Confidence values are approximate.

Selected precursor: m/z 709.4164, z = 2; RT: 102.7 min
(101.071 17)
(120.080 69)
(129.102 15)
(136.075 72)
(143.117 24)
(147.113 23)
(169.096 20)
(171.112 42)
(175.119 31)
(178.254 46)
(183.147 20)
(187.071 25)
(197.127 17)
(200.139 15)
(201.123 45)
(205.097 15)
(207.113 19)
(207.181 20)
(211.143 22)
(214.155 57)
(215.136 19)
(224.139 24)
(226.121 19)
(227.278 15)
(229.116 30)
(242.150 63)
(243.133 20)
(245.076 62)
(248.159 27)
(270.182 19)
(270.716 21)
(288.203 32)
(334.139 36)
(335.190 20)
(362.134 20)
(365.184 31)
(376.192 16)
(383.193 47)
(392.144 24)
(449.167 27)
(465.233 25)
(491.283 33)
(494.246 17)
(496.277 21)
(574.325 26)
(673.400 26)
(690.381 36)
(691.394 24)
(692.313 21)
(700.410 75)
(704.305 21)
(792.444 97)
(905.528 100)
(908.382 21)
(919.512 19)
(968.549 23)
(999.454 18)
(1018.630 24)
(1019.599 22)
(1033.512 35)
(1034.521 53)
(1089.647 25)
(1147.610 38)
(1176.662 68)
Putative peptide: QLSALLSTLGVSTK
ID confidence: very high, 99%
Not ruled out: none
Molecular formula: C62H112N16O21 | Monoisotopic mass: 1416.8188 Da | Precursor error: -0.4 ppm | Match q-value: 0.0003 | Residues the ladder does not order: Q1-L2, A4-L5, S7-L9, G10-V11
Peak assignments: y1 at 147.113, y2 at 248.159, y3 at 335.190, y5 at 491.283, y8 at 792.444, y9 at 905.528, y11 at 1089.647, b2 at 242.150, y1-H2O at 129.102, b2-H2O at 224.139, b4-NH3 at 383.193, b5-NH3 at 496.277, a1 at 101.071, a2 at 214.155, precursor-H2O++ at 700.410, int(LGV) at 270.182

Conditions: Experimental condition: organism: Saccharomyces cerevisiae. The digesting enzyme was trypsin. Which fragmentation method? HCD.